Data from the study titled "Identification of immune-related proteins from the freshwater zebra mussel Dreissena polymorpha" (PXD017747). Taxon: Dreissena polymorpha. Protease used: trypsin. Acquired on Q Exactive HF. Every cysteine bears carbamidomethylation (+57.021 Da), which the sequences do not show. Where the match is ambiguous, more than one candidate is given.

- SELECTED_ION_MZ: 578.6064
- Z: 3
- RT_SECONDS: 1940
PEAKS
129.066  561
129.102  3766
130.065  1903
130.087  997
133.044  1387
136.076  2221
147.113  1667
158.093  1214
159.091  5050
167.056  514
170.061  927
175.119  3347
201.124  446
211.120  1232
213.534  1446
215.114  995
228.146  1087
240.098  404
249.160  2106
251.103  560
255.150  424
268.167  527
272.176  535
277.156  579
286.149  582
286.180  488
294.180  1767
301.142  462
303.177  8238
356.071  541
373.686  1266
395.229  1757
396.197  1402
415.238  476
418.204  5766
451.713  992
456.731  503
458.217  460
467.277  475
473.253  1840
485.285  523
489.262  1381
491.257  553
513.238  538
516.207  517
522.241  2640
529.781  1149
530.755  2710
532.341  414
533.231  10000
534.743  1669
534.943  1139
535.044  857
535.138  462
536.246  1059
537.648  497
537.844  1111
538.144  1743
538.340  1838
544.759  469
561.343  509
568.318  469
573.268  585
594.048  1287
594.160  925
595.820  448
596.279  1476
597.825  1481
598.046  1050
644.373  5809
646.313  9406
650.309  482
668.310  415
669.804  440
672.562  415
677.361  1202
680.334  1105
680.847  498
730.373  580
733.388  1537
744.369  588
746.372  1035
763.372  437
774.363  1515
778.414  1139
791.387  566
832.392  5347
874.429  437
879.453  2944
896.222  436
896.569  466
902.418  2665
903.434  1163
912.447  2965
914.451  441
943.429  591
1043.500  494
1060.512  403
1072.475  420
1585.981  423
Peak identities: 175.12 = y1 | 303.18 = y3 | 418.20 = y4 | 533.23 = y5 | 646.31 = y6 | 832.39 = y7 | 228.15 = b2 | 485.29 = b4 | 774.36 = b6 | 902.42 = b7 | 451.71 = b7^2 | 544.76 = b8^2 | 158.09 = y1-NH3 | 215.11 = y2-NH3 | 286.15 = y3-NH3 | 516.21 = y5-NH3 | 943.43 = y8-NH3 | 1072.48 = y9-NH3 | 211.12 = b2-NH3 | 467.28 = b4-H2O | 536.25 = b8-NH3^2 | 129.07 = internal-AG | 133.04 = C(cam) immonium | 159.09 = W immonium
Top candidate: ARKECEQWLDDAGR (99%)
Mods: only the fixed ones | Molecular formula: C71H112N24O25S | Calculated mass: 1732.7951 Da | Matched intensity: 43% | Bonds covered: 9 of 13 | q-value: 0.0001 | Source protein: Uncharacterized protein (DPMN_026950, A0A9D4RET4) | Taxon: Dreissena polymorpha | Precursor neutral mass: 1732.797 Da | Order not fixed by the main ion series: A1-R2, K3-E4, C5-E6, A12-G13